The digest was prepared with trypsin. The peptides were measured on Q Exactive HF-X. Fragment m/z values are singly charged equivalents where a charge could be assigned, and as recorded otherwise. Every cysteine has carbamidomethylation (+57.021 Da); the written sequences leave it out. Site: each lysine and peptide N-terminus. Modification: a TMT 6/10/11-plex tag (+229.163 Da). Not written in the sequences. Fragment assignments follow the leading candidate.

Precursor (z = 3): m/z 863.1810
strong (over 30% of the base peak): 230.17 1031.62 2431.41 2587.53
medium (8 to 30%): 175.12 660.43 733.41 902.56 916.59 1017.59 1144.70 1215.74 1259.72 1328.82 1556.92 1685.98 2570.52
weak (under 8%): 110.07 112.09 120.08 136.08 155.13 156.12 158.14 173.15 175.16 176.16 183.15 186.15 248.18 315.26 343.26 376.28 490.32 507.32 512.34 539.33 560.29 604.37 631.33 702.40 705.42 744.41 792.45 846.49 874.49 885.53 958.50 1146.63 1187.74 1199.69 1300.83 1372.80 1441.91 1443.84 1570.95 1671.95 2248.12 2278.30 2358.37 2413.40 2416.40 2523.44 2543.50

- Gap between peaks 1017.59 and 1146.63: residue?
  Difference 129.04, in line with glutamate (E) (residue mass 129.04).

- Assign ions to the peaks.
  175.12: y1 | 660.43: y3 | 902.56: y5 | 1017.59: y6 | 1146.63: y7 | 1259.72: y8 | 1372.80: y9 | 1443.84: y10 | 1556.92: y11 | 1671.95: y12 | 916.59: b4 | 1031.62: b5 | 1144.70: b6 | 1215.74: b7 | 1328.82: b8 | 1441.91: b9 | 1570.95: b10 | 1685.98: b11 | 885.53: y5-NH3 | 1187.74: a7 | 1300.83: a8 | 2587.53: precursor | 112.09: R-NH3 immonium | 230.17: intact tag

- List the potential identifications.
  TKLDDLALLEDLEKQR
Probability correct: 99%

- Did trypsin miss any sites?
  Yes, 2: after K2 and K14.